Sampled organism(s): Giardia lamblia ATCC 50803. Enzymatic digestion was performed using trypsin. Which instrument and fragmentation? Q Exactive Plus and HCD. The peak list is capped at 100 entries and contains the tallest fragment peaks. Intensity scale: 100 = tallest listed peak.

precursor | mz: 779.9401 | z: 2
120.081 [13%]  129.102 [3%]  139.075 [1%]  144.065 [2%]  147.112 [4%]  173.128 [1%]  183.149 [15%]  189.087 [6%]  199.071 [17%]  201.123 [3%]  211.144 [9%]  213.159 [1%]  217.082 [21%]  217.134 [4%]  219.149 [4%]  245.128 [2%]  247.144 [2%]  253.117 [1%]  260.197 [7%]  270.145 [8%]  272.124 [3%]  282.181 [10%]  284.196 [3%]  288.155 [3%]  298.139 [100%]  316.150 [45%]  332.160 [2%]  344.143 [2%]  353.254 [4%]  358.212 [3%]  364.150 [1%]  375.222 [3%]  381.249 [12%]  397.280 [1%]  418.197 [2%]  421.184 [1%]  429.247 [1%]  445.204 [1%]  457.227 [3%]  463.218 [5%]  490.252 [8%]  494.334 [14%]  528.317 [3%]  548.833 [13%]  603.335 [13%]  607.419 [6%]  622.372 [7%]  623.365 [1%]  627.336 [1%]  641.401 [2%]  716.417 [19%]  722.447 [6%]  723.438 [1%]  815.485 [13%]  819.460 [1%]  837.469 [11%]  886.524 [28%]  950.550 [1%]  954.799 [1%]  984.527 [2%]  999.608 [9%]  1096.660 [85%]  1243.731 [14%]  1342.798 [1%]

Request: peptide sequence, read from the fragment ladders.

With a charge of 2+, the precursor at m/z 779.9401 amounts to 1557.866 Da as a neutral molecule.

Reading from the C-terminal end, the y series starts at water plus a proton (19.018):
y1 147.112: +128.094 = K
y2 260.197: +113.085 = L/I
y3 375.222: +115.025 = D
y4 490.252: +115.030 = D
y5 603.335: +113.083 = L/I
y6 716.417: +113.082 = L/I
y7 815.485: +99.068 = V
y8 886.524: +71.039 = A
y9 999.608: +113.084 = L/I
y10 1096.660: +97.052 = P
y11 1243.731: +147.071 = F
y12 1342.798: +99.067 = V
Final y -> MH+: 216.07 = a gap, perhaps D + T, or E + S

b-ion series, N-terminus onward, starting at 1.007 (a proton):
b2 217.082: +216.075 = a gap, perhaps D + T, or E + S
b3 316.150: +99.068 = V
b4 463.218: +147.068 = F

Reading, N- to C-terminus: [216.075]VFPLAVLLDDLK (unresolved stretches are given as masses). Each L may be isoleucine.

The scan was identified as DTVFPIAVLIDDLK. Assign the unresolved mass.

DT weighs 216.075, for the gap of 216.075.
Its calculated mass is 1557.865 Da, and the precursor gives 1557.866.

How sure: 99%
Interpreted peaks: 147.11: y1+, 260.20: y2+, 375.22: y3+, 490.25: y4+, 603.34: y5+, 716.42: y6+, 815.49: y7+, 886.52: y8+, 999.61: y9+, 1096.66: y10+, 548.83: y10++, 1243.73: y11+, 622.37: y11++, 1342.80: y12+, 217.08: b2+, 316.15: b3+, 463.22: b4+, 129.10: y1-H2O+, 199.07: b2-H2O+, 298.14: b3-H2O+, 445.20: b4-H2O+, 189.09: a2+, 288.16: a3+, 173.13: TV-CO internal, 183.15: PI-CO internal, 201.12: TV internal, 211.14: PI internal, 213.16: VL internal, 217.13: FP-CO internal, 219.15: VF-CO internal, 245.13: FP internal, 247.14: VF internal, 282.18: PIA internal, 284.20: IAV internal, 344.14: IDD internal, 358.21: FPI internal, 381.25: PIAV internal, 397.28: IAVL internal, 429.25: FPIA internal, 457.23: LIDD internal, 494.33: PIAVL internal, 607.42: PIAVLI internal, 120.08: immonium F